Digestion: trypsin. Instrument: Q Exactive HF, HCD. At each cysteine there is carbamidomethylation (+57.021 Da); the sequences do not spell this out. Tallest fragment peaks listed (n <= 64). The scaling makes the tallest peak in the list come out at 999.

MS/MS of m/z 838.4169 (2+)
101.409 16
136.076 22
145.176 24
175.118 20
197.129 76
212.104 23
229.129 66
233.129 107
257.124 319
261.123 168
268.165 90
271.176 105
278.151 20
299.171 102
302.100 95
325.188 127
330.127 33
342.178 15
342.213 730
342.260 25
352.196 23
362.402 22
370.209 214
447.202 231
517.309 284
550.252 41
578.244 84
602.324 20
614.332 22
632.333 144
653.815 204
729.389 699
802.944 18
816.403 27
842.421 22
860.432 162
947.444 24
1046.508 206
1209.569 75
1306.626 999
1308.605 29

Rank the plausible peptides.
1. AGAGLPYWMPN(+0.98)GATIR - confident

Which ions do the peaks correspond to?
y1 (175.12) | y5 (517.31) | y6 (632.33) | y7 (729.39) | y8 (860.43) | y9 (1046.51) | y10 (1209.57) | y11 (1306.63) | y11(2+) (653.82) | b4 (257.12) | b5 (370.21) | b8 (816.40) | b9 (947.44) | y2-NH3 (271.18) | y8-H2O (842.42) | b5-H2O (352.20) | a4 (229.13) | a5 (342.21) | int PY-CO (233.13) | int PY (261.12) | int GLP (268.17) | int GAGL (299.17) | int PYW (447.20) | int PYWM (578.24) | imm(Y) (136.08)

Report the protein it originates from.
Threonine--tRNA ligase (thrS, A0A3Q8C9X4, Liquorilactobacillus hordei), residues 258 to 273.

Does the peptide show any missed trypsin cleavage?
Missed cleavages: none.

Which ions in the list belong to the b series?
b4, b5, b8 and b9.

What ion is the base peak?
m/z 1306.626 is y11: the last 11 residues (PYWMPNGATIR), charge 1+.